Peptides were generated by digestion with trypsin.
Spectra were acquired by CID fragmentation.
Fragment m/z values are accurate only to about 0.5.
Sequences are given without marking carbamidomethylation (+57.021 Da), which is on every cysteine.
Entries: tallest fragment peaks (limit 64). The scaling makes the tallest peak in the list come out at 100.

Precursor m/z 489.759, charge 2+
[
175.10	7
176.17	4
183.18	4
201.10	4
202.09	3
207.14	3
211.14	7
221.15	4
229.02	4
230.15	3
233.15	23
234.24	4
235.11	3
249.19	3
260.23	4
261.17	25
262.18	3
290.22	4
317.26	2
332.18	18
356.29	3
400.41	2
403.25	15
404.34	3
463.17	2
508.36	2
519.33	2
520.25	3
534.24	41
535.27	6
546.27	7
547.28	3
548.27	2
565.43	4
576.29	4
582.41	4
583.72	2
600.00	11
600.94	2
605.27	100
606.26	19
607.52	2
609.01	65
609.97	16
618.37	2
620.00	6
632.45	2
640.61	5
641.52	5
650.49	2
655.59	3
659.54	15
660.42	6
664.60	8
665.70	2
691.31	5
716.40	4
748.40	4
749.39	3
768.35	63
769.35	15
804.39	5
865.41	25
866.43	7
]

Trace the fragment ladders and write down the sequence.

The 2+ precursor at m/z 489.759 corresponds to a neutral mass of 977.503 Da.

We read the y series from the C-terminus, starting from water plus a proton (19.018):
y1 175.10: +156.08 = R
y2 290.22: +115.12 = D
y3 403.25: +113.03 = L/I
y4 534.24: +130.99 = M
y5 605.27: +71.03 = A
y6 768.35: +163.08 = Y
y7 865.41: +97.06 = P
From the end of the y ladder to the whole peptide (MH+): 113.10 = L/I

b ions: N-terminus first, starting mass one proton (1.007):
b2 211.14: +210.13 = a mass that would fit L/I + P
b 576.29: +365.15 = a gap (residues unknown)
b 804.39: +228.10 = a mass that would fit D + L/I, or E + V, or M + P, or N + N
From the final b ion to the full peptide (MH+, water subtracted): 156.11 = R

The spectrum matches IPYAMIDR, whose calculated mass is 977.500 Da. These steps cannot tell L from I.

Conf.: high, 99%
Peak annotations:
175.10,y1
290.22,y2
403.25,y3
534.24,y4
605.27,y5
768.35,y6
865.41,y7
211.14,b2
576.29,b5
804.39,b7
183.18,a2
404.34,y3 M+1
535.27,y4 M+1
606.26,y5 M+1
769.35,y6 M+1
866.43,y7 M+1